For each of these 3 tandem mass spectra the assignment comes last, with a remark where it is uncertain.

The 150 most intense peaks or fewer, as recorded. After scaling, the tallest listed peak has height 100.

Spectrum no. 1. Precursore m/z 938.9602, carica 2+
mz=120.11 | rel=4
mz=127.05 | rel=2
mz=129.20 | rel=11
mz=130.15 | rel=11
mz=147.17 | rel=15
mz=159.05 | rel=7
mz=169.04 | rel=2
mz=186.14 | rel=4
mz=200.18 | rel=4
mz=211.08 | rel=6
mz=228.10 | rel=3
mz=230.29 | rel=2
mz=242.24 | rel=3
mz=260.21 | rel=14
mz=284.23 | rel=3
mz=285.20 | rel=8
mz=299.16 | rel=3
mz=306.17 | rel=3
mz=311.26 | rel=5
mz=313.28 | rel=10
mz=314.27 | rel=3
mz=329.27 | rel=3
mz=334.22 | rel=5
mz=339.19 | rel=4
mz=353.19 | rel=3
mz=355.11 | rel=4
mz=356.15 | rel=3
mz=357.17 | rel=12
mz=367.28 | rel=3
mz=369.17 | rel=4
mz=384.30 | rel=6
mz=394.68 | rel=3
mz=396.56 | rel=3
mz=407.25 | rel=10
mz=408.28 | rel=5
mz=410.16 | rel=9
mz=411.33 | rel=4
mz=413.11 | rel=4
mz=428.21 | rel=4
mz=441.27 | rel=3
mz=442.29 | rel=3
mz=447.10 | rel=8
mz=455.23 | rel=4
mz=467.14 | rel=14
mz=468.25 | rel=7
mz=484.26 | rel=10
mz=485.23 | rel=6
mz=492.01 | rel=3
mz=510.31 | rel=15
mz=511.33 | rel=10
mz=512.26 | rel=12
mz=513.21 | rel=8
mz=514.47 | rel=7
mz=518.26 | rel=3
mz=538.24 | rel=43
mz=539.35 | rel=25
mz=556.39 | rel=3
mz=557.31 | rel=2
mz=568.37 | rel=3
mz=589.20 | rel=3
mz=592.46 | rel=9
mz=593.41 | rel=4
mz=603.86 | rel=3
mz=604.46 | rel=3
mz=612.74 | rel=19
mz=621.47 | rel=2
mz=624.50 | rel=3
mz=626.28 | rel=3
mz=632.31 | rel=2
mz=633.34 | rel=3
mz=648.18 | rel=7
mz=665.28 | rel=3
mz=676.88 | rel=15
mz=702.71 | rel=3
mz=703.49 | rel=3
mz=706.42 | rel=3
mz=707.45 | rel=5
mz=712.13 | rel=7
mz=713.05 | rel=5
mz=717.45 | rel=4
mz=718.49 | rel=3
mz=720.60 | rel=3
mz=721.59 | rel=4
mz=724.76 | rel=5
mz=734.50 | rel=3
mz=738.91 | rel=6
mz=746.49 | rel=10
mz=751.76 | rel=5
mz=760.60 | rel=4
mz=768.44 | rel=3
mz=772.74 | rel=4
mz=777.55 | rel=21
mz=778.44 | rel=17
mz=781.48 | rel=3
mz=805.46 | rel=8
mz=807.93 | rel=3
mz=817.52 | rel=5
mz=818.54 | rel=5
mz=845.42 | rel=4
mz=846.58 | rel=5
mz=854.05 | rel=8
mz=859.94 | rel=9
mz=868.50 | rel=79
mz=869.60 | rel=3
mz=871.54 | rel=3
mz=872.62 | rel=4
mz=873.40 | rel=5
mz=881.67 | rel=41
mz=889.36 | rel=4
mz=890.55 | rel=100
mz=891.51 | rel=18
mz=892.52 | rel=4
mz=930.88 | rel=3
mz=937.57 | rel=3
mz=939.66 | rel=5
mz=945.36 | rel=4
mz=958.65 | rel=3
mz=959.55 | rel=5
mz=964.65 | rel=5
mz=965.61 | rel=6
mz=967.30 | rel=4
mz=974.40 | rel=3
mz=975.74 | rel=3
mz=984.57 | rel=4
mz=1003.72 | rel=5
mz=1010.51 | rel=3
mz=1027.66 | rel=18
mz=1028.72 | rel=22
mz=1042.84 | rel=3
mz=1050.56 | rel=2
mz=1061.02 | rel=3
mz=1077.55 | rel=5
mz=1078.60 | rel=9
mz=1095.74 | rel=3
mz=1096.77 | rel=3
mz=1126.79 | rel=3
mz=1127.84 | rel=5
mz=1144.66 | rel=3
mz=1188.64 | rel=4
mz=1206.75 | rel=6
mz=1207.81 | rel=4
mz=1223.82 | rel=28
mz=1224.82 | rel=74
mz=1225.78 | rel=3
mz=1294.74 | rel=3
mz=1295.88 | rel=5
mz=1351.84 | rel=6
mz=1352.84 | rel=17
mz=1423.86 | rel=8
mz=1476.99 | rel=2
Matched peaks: 147.17 -> y1 +K, 260.21 -> y2 +L, 407.25 -> y3 +F, 592.46 -> y5 +GQ, 720.60 -> y6 +Q, 777.55 -> y7 +G, 890.55 -> y8 +L, 1027.66 -> y9 +H, 1126.79 -> y10 +V, 1223.82 -> y11 +P, 612.74 -> y11++, 1294.74 -> y12 +A, 1351.84 -> y13 +G, 455.23 -> b3 +T[Phospho]SW, 129.20 -> y1-H2O, 242.24 -> y2-H2O, 1206.75 -> y11-NH3, 357.17 -> b3-H3PO4, 428.21 -> b4-H3PO4, 485.23 -> b5-H3PO4, 556.39 -> b6-H3PO4, 626.28 -> a6, 120.11 -> F immonium, 593.41 -> y5 M+1, 891.51 -> y8 M+1, 1207.81 -> y11-NH3 M+1
Possible peptides:
1. T[Phospho]SWAGAPVHLGQGQFLK [favoured, 80%]
2. TS[Phospho]WAGAPVHLGQGQFLK [outside chance, 20%]
These differ only in where the modification sits.
Species: Homo sapiens

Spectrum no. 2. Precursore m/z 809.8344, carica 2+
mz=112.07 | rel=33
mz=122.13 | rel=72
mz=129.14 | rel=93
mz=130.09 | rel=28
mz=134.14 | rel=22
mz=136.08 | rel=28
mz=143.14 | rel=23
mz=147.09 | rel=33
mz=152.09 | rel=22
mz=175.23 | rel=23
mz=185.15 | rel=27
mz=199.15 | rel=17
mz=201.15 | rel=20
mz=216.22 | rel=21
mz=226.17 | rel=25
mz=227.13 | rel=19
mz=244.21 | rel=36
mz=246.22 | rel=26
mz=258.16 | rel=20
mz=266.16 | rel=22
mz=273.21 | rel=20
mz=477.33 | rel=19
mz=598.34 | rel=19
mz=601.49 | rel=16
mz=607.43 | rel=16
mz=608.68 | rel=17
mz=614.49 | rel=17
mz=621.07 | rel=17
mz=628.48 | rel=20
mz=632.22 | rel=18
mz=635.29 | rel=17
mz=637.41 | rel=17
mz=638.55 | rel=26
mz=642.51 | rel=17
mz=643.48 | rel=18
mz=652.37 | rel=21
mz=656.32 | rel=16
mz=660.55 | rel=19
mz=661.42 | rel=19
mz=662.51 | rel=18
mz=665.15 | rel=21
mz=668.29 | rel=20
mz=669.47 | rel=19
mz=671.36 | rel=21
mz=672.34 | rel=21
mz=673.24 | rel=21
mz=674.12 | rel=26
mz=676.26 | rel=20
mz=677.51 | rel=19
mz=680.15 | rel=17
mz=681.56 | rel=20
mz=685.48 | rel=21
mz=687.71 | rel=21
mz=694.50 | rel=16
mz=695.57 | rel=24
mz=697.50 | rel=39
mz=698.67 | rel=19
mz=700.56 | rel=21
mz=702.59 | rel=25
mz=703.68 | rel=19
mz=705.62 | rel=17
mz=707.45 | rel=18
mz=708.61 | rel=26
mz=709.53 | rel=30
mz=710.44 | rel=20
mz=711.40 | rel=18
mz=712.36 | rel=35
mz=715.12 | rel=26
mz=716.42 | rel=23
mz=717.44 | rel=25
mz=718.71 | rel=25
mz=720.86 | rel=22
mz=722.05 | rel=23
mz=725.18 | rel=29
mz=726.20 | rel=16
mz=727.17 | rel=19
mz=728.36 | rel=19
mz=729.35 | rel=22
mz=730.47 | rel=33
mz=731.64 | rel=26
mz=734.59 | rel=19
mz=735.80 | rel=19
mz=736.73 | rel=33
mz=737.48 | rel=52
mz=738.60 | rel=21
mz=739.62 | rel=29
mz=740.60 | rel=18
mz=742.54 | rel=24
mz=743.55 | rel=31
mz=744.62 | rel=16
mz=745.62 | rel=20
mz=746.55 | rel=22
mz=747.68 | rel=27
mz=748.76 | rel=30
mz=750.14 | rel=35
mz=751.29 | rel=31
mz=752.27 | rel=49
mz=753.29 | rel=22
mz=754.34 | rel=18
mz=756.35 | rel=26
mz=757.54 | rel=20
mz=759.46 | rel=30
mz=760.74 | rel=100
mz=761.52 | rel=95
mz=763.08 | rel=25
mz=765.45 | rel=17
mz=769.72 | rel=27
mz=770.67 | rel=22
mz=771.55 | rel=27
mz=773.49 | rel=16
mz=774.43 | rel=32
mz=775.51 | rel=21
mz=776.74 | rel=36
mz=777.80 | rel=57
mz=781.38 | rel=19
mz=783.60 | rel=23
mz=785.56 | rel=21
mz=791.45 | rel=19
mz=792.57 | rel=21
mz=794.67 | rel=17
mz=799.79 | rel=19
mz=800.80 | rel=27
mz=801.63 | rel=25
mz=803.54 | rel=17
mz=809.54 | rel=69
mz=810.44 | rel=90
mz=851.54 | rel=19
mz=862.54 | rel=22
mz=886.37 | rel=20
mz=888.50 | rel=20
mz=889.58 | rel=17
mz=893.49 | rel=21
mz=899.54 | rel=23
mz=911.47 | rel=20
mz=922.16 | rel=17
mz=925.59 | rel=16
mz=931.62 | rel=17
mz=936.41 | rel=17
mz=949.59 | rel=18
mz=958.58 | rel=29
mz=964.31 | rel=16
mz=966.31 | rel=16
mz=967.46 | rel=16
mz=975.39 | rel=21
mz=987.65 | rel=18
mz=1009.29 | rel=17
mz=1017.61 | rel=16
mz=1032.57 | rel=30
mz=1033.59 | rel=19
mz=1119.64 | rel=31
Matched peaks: 147.09 -> y1 +K, 246.22 -> y2 +V, 477.33 -> y5 +SGS, 273.21 -> b3 +TGN, 129.14 -> y1-H2O, 774.43 -> y8-H3PO4, 888.50 -> y9-H3PO4, 975.39 -> y10-H3PO4, 1032.57 -> y11-H3PO4, 1119.64 -> y12-H3PO4, 759.46 -> y7 or y15++, 760.74 -> precursor-H3PO4++, 800.80 -> precursor-H2O++, 775.51 -> y8-H3PO4 M+1, 1033.59 -> y11-H3PO4 M+1
Possible peptides:
1. TGNESGSNLS[Phospho]DSGSVK [uncertain, 60%]
2. TGNESGSNLSDSGS[Phospho]VK [outside chance, 20%]
3. TGNESGSNLSDS[Phospho]GSVK [outside chance, 15%]
These differ only in where the modification sits.
Species: Homo sapiens

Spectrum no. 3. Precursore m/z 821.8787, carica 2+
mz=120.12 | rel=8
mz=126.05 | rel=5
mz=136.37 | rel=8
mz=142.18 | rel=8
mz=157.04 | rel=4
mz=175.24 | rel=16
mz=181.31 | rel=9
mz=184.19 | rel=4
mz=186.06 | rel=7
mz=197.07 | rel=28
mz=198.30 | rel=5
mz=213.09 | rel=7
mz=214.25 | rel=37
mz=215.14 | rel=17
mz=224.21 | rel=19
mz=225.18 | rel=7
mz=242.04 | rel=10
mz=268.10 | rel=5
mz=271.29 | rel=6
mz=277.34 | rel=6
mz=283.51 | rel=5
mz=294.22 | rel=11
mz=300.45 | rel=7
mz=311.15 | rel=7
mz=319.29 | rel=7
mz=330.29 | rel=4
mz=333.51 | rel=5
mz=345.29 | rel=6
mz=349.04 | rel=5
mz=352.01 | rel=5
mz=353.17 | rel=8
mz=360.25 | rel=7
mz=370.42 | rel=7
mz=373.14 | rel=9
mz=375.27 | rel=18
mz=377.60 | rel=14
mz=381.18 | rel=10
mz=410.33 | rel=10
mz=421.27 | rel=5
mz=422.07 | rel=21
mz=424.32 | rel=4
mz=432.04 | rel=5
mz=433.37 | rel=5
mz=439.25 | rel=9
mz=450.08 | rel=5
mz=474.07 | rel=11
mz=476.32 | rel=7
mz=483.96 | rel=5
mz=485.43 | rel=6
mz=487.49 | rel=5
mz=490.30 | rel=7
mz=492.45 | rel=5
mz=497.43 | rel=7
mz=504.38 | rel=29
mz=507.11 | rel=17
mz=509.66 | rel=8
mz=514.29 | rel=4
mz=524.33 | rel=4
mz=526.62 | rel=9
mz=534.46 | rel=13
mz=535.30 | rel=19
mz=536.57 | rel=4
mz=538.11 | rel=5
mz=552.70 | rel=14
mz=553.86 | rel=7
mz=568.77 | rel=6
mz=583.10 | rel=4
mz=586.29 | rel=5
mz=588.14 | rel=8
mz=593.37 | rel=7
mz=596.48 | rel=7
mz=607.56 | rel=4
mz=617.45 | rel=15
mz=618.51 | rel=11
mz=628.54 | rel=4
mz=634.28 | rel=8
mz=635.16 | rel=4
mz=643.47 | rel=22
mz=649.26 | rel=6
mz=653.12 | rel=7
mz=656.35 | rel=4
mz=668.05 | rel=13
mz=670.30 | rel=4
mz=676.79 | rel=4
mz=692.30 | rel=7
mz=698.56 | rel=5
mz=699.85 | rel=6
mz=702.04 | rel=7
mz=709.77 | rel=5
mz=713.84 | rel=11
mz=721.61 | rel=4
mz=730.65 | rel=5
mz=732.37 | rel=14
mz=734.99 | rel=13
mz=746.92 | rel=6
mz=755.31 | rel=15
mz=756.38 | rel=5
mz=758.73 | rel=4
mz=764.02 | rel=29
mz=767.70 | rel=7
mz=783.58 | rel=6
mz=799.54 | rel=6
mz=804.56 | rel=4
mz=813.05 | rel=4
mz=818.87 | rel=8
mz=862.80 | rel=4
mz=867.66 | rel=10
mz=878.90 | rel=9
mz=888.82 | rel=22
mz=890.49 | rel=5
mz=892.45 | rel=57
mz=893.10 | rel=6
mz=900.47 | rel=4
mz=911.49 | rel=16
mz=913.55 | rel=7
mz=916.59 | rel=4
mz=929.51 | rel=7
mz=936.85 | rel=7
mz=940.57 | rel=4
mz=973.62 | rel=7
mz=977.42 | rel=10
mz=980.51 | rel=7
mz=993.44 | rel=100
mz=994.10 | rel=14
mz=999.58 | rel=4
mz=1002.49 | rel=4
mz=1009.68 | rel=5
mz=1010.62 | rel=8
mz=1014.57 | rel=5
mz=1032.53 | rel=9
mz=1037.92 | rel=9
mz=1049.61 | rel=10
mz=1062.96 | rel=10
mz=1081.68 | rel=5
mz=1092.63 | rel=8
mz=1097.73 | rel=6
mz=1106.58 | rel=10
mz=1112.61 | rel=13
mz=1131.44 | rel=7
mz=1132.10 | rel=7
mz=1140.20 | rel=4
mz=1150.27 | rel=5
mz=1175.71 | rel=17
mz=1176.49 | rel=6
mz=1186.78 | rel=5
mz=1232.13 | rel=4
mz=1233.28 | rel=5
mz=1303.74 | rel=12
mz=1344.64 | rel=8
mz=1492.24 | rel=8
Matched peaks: 175.24 -> y1 +R, 375.27 -> y3 +SL, 504.38 -> y4 +E, 617.45 -> y5 +L, 732.37 -> y6 +D, 892.45 -> y7 +C[Carbamidomethyl], 993.44 -> y8 +T, 1106.58 -> y9 +L, 242.04 -> b2 +QL, 911.49 -> b7, 271.29 -> y2-NH3, 1175.71 -> y10-H3PO4, 1303.74 -> y11-H3PO4, 224.21 -> b2-H2O, 353.17 -> b3-NH3, 439.25 -> b4-H3PO4, 214.25 -> a2
Possible peptides:
1. QLQS[Phospho]LTC[Carbamidomethyl]DLESLR [secure, 99%]
Modified residues: phosphorylation on S4 and carbamidomethylation on C7 | Cleavages seen: 9 of 12 | Species: Homo sapiens

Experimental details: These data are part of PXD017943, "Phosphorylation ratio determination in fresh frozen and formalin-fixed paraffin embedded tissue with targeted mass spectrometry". The sample is from Homo sapiens. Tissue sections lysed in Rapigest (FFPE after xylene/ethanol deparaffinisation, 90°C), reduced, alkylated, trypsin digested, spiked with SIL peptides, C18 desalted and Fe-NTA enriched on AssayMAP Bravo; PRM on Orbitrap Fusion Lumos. The mass spectrometer was Orbitrap Fusion Lumos. Fragment m/z values are accurate only to about 0.5.